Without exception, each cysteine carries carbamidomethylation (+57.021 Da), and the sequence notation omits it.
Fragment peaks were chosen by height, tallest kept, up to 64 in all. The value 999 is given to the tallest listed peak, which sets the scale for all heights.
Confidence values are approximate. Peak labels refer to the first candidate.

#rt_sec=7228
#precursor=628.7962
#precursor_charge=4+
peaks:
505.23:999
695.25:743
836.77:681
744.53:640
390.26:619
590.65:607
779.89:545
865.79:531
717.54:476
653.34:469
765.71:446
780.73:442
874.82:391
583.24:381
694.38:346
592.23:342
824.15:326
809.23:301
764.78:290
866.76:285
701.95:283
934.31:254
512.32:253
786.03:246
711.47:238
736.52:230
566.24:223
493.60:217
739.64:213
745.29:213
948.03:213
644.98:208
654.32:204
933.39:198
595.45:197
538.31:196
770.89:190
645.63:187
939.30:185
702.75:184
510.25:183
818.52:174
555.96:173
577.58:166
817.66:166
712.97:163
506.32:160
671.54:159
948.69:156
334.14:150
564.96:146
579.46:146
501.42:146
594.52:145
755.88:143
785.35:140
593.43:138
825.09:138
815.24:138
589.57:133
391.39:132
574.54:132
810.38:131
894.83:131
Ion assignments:
- 390.26: y3 +SKR
- 505.23: y4 +N(+0.98)
- 765.71: y6 +FL
- 764.78: y12++
- 933.39: y15++ +SIH
- 501.42: b4
- 493.60: b8++
- 653.34: b10++ +CC
- 701.95: b11++ +P
- 824.15: b13++ +PF
- 874.82: b14++ +T
- 948.03: b15++ +F
- 555.96: y13+++ or y9++
- 391.39: y3 isotope
- 506.32: y4 isotope
Interpretation: FSEHFSIHCCPPFTFLN(+0.98)SKR (0.85) or something unlisted (0.15)
Modifications: deamidation on N17; Calculated mass: 2511.1464 Da; Precursor mass error: +3.7 ppm; Cleavages seen: 10 of 19; Observed mass: 2511.156 Da; Order not shown by the fragments: F1-H4, S6-H8, P12-F13, S18-R20

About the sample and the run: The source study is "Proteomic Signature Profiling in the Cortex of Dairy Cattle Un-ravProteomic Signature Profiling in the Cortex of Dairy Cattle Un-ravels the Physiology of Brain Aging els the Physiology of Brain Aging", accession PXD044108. Taxon: Bos taurus. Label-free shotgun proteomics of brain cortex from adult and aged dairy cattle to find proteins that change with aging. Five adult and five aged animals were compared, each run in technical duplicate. Conditions of this sample: material: brain cortex; health: healthy; treatment: adult (7-12 years). The protease used was trypsin. Instrument = LTQ Orbitrap; fragmentation = CID. Fragment masses are of low resolution, good to about 0.5 m/z.